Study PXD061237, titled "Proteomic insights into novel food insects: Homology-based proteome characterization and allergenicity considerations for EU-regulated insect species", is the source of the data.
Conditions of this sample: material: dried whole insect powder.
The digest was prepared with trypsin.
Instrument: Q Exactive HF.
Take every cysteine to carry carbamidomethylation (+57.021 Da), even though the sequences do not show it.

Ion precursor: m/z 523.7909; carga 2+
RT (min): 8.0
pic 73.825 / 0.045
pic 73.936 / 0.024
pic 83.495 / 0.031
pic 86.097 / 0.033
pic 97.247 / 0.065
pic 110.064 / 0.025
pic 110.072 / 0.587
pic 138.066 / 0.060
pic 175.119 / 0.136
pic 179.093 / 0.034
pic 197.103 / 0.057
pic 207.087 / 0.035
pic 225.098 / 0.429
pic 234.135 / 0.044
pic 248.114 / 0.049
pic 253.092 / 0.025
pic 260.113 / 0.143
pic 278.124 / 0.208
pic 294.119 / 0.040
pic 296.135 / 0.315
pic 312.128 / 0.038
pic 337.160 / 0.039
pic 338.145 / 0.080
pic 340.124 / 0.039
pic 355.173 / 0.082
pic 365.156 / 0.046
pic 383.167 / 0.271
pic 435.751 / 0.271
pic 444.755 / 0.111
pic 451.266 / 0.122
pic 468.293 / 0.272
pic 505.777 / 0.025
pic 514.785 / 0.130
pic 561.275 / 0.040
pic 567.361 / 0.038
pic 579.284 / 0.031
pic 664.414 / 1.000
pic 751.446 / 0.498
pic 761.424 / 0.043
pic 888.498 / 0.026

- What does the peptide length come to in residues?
  10 residues long.

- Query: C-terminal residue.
  R (arginine).

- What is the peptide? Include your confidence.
  ASHSPVPPVR (confidence 99%)

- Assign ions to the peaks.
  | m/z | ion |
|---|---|
| 110.072 | H immonium |
| 175.119 | y1 |
| 197.103 | int(SH-CO) |
| 207.087 | int(SH-H2O) |
| 225.098 | int(SH) |
| 278.124 | b3-H2O |
| 294.119 | int(SHS-H2O) |
| 296.135 | b3 |
| 312.128 | int(SHS) |
| 355.173 | a4 |
| 365.156 | b4-H2O |
| 383.167 | b4 |
| 435.751 | y8-H2O(2+) |
| 444.755 | y8(2+) |
| 451.266 | y4-NH3 |
| 468.293 | y4 |
| 514.785 | precursor-H2O(2+) |
| 561.275 | b6-H2O |
| 567.361 | y5 |
| 579.284 | b6 |
| 664.414 | y6 |
| 751.446 | y7 |
| 888.498 | y8 |

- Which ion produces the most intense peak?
  The ion y6 accounts for m/z 664.414: the last 6 residues (PVPPVR), charge 1+.

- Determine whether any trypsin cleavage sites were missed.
  Zero.

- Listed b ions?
  b3, b4 and b6.